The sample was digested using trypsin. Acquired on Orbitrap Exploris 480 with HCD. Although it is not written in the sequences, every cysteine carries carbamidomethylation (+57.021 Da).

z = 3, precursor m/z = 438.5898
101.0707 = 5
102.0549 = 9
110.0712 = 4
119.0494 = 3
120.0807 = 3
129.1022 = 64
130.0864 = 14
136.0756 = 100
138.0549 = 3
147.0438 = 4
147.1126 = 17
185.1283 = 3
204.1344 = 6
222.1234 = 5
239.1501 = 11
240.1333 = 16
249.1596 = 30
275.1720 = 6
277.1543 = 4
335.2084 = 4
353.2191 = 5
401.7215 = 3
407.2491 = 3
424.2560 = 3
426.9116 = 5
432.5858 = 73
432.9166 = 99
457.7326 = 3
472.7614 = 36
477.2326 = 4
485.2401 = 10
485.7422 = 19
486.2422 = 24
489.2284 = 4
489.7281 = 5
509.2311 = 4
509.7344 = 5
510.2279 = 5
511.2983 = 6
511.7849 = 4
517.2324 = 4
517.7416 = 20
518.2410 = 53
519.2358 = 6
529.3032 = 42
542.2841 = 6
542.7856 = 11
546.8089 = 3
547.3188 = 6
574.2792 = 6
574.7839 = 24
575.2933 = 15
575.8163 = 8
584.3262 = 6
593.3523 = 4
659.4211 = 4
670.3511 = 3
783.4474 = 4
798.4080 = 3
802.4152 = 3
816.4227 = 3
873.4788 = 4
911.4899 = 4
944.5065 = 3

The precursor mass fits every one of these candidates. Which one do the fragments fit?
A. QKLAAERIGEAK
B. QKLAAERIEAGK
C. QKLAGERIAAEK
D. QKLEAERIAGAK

B
How many b and y ions does each candidate match? 8 for A, 10 for B, 8 for C and 7 for D.

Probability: 0.99
Marked peaks: 432.92: prec-NH3+++ | 432.59: prec-H2O+++ | 129.10: y1-H2O+ | 529.30: y10++ | 472.76: y9++ | 147.11: y1+ | 240.13: b2-NH3+ | 130.09: y1-NH3+ | 239.15: b2-H2O+ | 102.05: Imm-E | 575.82: b11-NH3++ | 275.17: y3+ | 584.33: b11++ | 204.13: y2+ | 511.30: b9-H2O++ | 353.22: b3-NH3+ | 101.07: a1+ | 593.35: y11++ | 511.78: b9-NH3++ | 873.48: y8+ | 185.13: internal-LA | 401.72: y7++ | 944.51: y9+ | 424.26: b4-NH3+ | 546.81: b10-H2O++ | 120.08: b2-H2O++